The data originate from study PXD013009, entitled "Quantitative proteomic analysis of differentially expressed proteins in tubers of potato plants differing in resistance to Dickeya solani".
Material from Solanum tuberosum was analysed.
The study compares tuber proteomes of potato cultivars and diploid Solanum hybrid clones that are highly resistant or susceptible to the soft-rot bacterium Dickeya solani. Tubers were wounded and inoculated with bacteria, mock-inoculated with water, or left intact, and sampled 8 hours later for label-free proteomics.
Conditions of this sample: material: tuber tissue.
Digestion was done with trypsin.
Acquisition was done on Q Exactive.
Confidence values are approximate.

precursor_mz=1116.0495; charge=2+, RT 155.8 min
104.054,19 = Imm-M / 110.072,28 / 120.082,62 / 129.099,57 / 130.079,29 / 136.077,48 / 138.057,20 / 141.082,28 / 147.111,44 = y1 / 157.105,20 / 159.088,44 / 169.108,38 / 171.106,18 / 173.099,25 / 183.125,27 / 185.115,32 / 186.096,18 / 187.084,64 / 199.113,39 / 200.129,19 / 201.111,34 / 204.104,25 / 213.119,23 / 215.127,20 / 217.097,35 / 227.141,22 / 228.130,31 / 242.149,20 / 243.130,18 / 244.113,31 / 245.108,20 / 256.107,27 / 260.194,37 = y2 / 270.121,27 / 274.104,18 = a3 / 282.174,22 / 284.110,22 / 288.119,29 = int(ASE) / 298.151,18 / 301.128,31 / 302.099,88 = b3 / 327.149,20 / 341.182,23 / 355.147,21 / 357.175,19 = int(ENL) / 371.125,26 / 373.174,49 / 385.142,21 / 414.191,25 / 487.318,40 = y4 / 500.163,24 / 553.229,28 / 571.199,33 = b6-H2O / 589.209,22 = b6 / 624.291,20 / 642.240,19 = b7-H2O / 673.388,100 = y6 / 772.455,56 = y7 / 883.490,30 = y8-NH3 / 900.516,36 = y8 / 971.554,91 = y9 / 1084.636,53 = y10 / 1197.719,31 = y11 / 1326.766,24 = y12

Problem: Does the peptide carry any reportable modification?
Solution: No, none to report.

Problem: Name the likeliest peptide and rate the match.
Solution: ADDASEANMELLAQVGENLLK
Certainty: 99%
Not ruled out: none found

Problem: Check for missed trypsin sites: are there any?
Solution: None present.

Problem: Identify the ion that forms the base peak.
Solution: The ion at m/z 673.388 is y6, corresponding to the last 6 residues (GENLLK), charge 1+.

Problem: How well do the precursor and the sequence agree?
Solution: Compared with the calculated m/z (1116.0466), the error amounts to +2.6 ppm.